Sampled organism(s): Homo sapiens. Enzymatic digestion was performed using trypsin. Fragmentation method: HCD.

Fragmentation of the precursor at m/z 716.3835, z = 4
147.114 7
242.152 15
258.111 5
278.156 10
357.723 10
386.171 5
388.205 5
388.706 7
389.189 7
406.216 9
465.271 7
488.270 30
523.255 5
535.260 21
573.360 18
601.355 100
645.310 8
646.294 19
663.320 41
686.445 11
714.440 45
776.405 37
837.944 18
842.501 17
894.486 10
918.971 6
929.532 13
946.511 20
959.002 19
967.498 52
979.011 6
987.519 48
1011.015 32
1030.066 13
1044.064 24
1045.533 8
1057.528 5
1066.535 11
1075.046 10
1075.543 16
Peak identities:
  147.114 y1
  242.152 internal-LQ
  258.111 internal-QE
  278.156 y2
  357.723 b6^2+
  386.171 internal-QEQ
  388.205 y3-18
  388.706 y6^2+
  389.189 y3-17
  406.216 y3
  465.271 b8^2+
  488.270 b4
  535.260 y4
  573.360 a5
  601.355 b5
  645.310 y5-18
  646.294 y5-17
  663.320 y5
  686.445 a6
  714.440 b6
  776.405 y6
  837.944 b14^2+
  842.501 b7
  894.486 b15^2+
  918.971 y15^2+
  929.532 b8
  946.511 y8
  959.002 b16^2+
  967.498 y16^2+
  979.011 b17-17^2+
  987.519 b17^2+
  1011.015 y17^2+
  1044.064 b18^2+
  1066.535 y18-17^2+
  1075.046 y18^2+
  1075.543 y18^2+ isotope
Interpretation: RVTMILQSPSFREELEGLIQEQMK (99%)
Elemental formula: C124H208N34O39S2
Bond coverage: 16 of 23
Protein match: Beta-adducin (ADD2, P35612)
Neutral mass: 2861.505 Da
Order not fixed by the main ion series: R1-M4, S10-E14